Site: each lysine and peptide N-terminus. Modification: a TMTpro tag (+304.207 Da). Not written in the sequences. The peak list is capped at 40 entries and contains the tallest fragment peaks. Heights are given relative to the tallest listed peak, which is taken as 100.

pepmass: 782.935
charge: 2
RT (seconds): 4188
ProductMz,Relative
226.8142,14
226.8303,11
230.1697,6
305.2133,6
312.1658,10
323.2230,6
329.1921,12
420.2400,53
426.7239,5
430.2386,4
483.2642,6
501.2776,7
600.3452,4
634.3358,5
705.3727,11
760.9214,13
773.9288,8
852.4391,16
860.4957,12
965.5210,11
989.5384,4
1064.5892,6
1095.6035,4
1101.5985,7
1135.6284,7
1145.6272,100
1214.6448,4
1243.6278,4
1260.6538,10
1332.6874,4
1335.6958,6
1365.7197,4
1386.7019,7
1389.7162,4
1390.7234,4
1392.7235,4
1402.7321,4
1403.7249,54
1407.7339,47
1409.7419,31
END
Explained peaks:
tag ion 305.2133
y(3)-NH3 312.1658
y(3) 329.1921
b(1) 420.2400
y(4) 430.2386
y(5)-H2O 483.2642
y(5) 501.2776
y(6) 600.3452
b(4) 705.3727
precursor-H2O²⁺ 773.9288
b(5) 852.4391
y(8) 860.4957
b(6) 965.5210
y(9) 989.5384
b(7) 1064.5892
b(8) 1135.6284
y(11) 1145.6272
Putative peptide: N(+0.98)GVEFIVATPGR, 99%
Calculated monoisotopic mass: 1563.8581 Da | Intensity explained: 52% | Cleavages seen: 8 of 11 | From protein: ATP-dependent RNA helicase (rhlB, Q6MHS8) | Species: Bdellovibrio bacteriovorus | Residues whose order the peaks leave open: G2-V3, P10-R12

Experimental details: The protein sample was treated with trypsin for digestion. MS/MS acquired on Orbitrap Fusion Lumos.